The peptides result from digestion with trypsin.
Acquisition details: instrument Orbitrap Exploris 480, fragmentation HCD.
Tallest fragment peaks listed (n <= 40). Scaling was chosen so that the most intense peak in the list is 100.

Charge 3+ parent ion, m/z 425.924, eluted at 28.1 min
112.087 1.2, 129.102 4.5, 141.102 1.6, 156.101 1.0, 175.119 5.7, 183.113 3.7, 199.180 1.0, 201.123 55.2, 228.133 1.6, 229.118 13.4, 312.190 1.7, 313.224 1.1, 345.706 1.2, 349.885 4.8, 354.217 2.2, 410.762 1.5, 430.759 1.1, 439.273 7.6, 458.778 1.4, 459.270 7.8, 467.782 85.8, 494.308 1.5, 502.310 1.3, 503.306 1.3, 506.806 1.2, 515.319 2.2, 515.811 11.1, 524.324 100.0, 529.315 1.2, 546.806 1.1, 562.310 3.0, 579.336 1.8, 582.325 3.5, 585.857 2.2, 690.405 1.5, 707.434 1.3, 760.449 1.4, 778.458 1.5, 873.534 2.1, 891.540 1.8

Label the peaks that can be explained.
y_1 +R 175.119 | y_4 +FTR 579.336 | y_5 +K 707.434 | y_5++ 354.217 | y_6++ +L 410.762 | y_7++ +G 439.273 | y_8++ +G 467.782 | y_8+++ 312.190 | y_9++ +L 524.324 | y_9+++ 349.885 | b_2 +DL 229.118 | y_4-NH3 562.310 | y_5-NH3 690.405 | y_5-NH3++ 345.706 | y_7-NH3++ 430.759 | y_8-H2O++ 458.778 | y_8-NH3++ 459.270 | y_9-H2O++ 515.319 | y_9-NH3++ 515.811 | a_2 201.123 | int. LGG 228.133 | R-NH3 immonium 112.087

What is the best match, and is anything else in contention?
#1 DLLGGLKFTRR [confident, 99%]